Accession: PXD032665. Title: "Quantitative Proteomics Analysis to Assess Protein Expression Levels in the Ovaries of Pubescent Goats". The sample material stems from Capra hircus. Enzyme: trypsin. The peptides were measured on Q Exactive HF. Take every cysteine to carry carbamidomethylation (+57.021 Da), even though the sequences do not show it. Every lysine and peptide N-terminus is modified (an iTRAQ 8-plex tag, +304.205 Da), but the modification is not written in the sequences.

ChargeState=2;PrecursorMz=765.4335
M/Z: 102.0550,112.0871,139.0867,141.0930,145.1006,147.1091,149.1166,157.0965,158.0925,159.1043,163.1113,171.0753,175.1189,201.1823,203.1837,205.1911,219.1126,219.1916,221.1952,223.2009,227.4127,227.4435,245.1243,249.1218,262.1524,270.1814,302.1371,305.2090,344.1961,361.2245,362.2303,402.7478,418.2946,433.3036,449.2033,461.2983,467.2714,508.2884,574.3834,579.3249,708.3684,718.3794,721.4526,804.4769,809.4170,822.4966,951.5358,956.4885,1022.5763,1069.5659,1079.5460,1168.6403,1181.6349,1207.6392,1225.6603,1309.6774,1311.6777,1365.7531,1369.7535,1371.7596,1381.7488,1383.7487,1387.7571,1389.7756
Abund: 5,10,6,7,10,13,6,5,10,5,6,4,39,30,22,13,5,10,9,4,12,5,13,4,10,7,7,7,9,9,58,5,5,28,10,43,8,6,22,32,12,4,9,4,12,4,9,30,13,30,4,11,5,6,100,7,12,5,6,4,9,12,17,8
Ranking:
  GVIFTEAFVSR (secure, 99%)
Mods: only the fixed ones | Formula: C64[13C]7H112N17[15N]O19 | Precursor error: -2.1 ppm | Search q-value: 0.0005 | Order taken from the database: none
Fragment assignments:
ion	m/z
immonium E	102.0550
immonium R-NH3	112.0871
y1-NH3	158.0925
y1	175.1189
int. AF	219.1126
y2-NH3	245.1243
int. FT	249.1218
y2	262.1524
int. TEA	302.1371
y3-NH3	344.1961
y3	361.2245
b1	362.2303
a2	433.3036
int. FTEA	449.2033
b2	461.2983
y4	508.2884
b3	574.3834
y5	579.3249
y6	708.3684
b4	721.4526
b5-H2O	804.4769
y7	809.4170
b5	822.4966
b6	951.5358
y8	956.4885
b7	1022.5763
y9	1069.5659
y10	1168.6403